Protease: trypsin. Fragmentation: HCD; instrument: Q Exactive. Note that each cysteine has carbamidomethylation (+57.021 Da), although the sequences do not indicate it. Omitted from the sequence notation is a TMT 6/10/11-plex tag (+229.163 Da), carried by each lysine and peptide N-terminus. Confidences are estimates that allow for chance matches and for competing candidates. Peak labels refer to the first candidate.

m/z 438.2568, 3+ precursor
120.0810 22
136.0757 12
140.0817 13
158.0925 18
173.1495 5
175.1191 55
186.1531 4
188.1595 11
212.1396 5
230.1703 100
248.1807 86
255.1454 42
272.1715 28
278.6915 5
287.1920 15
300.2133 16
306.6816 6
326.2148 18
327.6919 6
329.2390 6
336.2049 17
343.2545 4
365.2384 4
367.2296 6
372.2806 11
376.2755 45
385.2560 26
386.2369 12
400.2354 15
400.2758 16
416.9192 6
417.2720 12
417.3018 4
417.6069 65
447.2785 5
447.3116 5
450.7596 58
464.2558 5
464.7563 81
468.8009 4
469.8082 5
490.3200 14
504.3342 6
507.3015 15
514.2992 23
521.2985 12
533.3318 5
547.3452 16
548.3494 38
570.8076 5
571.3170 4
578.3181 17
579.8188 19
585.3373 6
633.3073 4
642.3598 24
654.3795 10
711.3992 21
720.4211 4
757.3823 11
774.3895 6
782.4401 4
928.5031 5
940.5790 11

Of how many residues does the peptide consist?
Length: 10 residues.

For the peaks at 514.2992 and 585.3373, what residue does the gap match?
The match is alanine (A): gap 71.0381, residue mass 71.0371.

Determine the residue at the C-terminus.
R (arginine).

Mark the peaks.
[(158.0925, "y1-NH3"), (175.1191, "y1"), (230.1703, "intact tag"), (255.1454, "y2-NH3"), (272.1715, "y2"), (278.6915, "b3++"), (287.1920, "b1"), (327.6919, "b4-NH3++"), (336.2049, "b4++"), (372.2806, "a2"), (385.2560, "y3"), (400.2354, "b6++"), (400.2758, "b2"), (464.7563, "b7++"), (514.2992, "y4"), (521.2985, "b8++"), (585.3373, "y5"), (642.3598, "y6"), (654.3795, "b4-NH3"), (711.3992, "b5-NH3"), (757.3823, "y7"), (782.4401, "b6-NH3"), (928.5031, "b7")]

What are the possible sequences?
GLRDGAELPR
Probability: 99%

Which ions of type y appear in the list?
y1, y2, y3, y4, y5, y6 and y7.

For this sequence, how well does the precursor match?
The calculated m/z comes out at 438.2560, for an error of +1.8 ppm.

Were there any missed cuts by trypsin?
The enzyme failed to cut after R3, giving a count of 1.